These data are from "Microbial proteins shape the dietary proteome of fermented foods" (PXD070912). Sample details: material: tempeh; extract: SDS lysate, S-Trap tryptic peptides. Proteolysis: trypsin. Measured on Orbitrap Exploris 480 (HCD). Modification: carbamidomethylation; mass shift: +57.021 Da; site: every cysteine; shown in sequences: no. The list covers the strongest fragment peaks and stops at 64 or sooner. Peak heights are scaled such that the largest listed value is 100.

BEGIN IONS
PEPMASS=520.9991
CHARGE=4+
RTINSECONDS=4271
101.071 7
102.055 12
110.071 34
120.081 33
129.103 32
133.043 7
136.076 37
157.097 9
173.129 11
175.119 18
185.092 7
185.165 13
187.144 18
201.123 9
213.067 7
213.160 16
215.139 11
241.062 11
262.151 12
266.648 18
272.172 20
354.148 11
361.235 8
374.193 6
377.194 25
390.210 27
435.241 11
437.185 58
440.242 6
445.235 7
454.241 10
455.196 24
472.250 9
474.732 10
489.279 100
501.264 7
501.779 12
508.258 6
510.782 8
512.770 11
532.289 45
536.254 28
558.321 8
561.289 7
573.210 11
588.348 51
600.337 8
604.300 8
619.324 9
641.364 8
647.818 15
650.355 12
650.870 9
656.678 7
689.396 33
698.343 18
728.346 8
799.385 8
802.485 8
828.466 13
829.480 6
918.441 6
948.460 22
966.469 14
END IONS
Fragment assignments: y1 (175.119), y2 (377.194), y5 (728.346), y6 (799.385), y9^3 (374.193), y10^2 (604.300), y11^2 (647.818), y12^2 (698.343), b2 (157.097), b6 (573.210), y7-18 (918.441), a2 (129.103), immonium H (110.071)
Possible sequences: {"VGDADDITSSLAHAHVDW[Oxidation]R": 0.90}
Modified residues: oxidation on W18; Calculated mass: 2079.9610 Da; Cleavages seen: 10 of 18; Measured neutral mass: 2079.967 Da